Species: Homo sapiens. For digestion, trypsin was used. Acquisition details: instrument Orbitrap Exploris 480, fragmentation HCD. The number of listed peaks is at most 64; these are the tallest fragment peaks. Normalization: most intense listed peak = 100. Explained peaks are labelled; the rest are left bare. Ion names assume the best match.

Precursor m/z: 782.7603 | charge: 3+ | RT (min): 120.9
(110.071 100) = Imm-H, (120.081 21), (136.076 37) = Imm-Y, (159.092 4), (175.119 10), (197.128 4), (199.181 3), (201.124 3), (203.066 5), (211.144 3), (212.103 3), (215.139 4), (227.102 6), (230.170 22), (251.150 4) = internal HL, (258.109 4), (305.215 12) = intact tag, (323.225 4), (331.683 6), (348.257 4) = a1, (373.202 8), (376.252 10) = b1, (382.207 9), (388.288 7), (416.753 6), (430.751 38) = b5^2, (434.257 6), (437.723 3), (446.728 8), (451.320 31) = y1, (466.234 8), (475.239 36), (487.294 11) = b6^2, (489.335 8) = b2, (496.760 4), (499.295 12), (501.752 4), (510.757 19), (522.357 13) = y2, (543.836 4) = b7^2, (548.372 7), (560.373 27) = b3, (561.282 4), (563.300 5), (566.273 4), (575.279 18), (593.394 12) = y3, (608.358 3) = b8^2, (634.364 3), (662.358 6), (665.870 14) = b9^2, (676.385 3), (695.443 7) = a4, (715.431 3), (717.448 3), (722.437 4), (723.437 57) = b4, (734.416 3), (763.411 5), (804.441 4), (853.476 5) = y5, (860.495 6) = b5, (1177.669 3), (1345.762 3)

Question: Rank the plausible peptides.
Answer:
1. [TMTpro]-AIAYHLLEDYEMAAK[TMTpro] (high)

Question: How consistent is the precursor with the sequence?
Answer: The error is +0.2 ppm, given a calculated m/z of 782.7602.

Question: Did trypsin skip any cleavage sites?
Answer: Zero.

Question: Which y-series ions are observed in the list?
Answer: y1, y2, y3 and y5.